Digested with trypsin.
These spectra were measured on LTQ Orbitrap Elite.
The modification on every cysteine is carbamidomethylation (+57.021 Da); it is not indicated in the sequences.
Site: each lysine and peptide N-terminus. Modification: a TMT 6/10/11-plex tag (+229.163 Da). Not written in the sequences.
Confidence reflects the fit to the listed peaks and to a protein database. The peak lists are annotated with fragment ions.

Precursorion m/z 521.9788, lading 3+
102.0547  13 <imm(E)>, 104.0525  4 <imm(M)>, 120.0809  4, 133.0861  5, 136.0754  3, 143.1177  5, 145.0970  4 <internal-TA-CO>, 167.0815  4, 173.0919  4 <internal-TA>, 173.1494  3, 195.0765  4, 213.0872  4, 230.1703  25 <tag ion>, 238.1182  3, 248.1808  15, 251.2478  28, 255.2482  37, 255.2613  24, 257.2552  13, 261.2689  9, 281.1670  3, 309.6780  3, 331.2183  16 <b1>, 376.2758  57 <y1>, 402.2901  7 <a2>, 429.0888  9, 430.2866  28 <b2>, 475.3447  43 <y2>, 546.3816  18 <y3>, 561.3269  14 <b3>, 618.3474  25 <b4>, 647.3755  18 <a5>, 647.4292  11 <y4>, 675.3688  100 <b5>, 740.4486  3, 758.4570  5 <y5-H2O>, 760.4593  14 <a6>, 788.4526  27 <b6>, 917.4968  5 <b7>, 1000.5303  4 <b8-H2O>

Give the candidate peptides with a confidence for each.
* TVMGGLETAVK (0.99)

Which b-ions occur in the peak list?
b1, b2, b3, b4, b5, b6 and b7.

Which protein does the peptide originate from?
Hemoglobin subunit epsilon 1 (A0A3Q2GKV3), residues 67 to 77 (not unique: other genes encoding it, 1).